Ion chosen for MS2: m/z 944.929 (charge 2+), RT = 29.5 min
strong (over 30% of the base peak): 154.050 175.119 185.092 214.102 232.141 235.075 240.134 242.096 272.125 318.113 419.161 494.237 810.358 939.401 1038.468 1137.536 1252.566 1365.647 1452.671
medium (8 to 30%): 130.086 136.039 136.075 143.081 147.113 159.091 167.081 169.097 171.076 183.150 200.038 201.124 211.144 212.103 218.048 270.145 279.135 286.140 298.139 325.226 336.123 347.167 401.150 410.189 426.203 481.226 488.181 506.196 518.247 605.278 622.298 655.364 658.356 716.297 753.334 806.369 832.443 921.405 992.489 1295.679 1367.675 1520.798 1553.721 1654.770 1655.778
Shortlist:
1. SM(ox)TTSLDVVEGMQFD(cam)R (prob. 0.70)
Assigned peaks:
y1 +R 175.119
y2 +D(cam) 347.167
y3 +F 494.237
y4 +Q 622.298
y5 +M 753.334
y6 +G 810.358
y7 +E 939.401
y8 +V 1038.468
y9 +V 1137.536
y10 +D 1252.566
y11 +L 1365.647
y12 +S 1452.671
y13 +T 1553.721
y14 +T 1654.770
b2 +SM(ox) 235.075
b3 +T 336.123
b2-CH4SO 171.076
b3-CH4SO 272.125
b3-H2O 318.113
b4-H2O 419.161
b5-H2O 506.196
internal SL 201.124
internal VEG 286.140
y14 13C 1655.778

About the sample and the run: Sample organism: Nitrospira moscoviensis. Conditions of this sample: strain: M-1; genome: NZ_CP011801.1; material: cells; medium: NOB mineral salts medium with nitrite; setting: membrane bioreactor, steady state; extract: membrane protein fraction (DDM solubilised). Proteolytic enzyme: trypsin. Tandem mass spectra were obtained on Q Exactive.